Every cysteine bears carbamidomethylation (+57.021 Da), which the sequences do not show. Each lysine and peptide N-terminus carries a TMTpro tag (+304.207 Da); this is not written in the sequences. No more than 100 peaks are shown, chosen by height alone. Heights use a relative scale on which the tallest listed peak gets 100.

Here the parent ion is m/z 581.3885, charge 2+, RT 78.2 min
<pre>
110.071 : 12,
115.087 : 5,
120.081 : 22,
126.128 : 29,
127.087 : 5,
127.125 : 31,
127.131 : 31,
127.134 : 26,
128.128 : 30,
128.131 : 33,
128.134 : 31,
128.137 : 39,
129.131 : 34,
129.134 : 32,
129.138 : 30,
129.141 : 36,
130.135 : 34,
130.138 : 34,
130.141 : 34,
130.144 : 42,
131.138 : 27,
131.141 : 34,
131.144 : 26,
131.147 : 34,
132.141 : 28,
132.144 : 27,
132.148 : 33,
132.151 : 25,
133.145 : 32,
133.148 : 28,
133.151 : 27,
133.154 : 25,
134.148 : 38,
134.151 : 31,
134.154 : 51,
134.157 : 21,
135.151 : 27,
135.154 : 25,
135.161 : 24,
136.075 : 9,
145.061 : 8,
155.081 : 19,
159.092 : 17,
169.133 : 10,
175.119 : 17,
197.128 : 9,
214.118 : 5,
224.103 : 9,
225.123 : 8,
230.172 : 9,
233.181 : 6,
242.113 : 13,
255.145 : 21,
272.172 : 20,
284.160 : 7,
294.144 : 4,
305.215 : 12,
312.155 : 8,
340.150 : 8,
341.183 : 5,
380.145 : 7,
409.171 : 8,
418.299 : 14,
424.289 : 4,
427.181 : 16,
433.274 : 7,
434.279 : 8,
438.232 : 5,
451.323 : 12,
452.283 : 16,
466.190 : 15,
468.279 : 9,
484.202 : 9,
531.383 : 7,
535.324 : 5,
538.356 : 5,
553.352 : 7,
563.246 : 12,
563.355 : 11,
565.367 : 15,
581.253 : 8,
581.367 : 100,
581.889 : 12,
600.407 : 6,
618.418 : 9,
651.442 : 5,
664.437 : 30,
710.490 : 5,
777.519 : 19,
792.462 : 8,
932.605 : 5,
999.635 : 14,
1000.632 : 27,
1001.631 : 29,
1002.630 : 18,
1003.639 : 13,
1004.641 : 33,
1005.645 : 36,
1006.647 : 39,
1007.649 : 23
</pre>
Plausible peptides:
1) FIVIIPR - very strong, 98%
Mods: only the fixed ones | Elemental formula: C51[13C]7H97N11[15N]2O11 | Calculated mass: 1160.7606 Da | Precursor error: +1.6 ppm | Explained intensity: 64% | Bonds covered: 6 of 6 | Source protein: Nonsense-mediated mRNA decay factor SMG5 (SMG5, Q9UPR3) | Taxon: Homo sapiens
Peak assignments: 120.08 -> F immonium, 126.13 -> reporter, 127.13 -> reporter, 127.13 -> reporter, 127.13 -> reporter, 128.13 -> reporter, 128.13 -> reporter, 128.13 -> reporter, 128.14 -> reporter, 129.13 -> reporter, 129.13 -> reporter, 129.14 -> reporter, 129.14 -> reporter, 130.14 -> reporter, 130.14 -> reporter, 130.14 -> reporter, 130.14 -> reporter, 131.14 -> reporter, 131.14 -> reporter, 131.14 -> reporter, 131.15 -> reporter, 132.14 -> reporter, 132.14 -> reporter, 132.15 -> reporter, 132.15 -> reporter, 133.15 -> reporter, 133.15 -> reporter, 133.15 -> reporter, 133.15 -> reporter, 134.15 -> reporter, 134.15 -> reporter, 134.15 -> reporter, 134.16 -> reporter, 135.15 -> reporter, 135.15 -> reporter, 135.16 -> reporter, 175.12 -> y1, 255.15 -> y2-NH3, 272.17 -> y2, 305.22 -> cleaved tag, 424.29 -> a1, 452.28 -> b1, 565.37 -> b2, 664.44 -> b3, 710.49 -> y6, 777.52 -> b4

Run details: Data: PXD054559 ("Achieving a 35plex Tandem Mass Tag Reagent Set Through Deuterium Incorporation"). Sample organism: Homo sapiens. Conditions of this sample: material: cells. The digest was prepared with trypsin. Ions fragmented via HCD.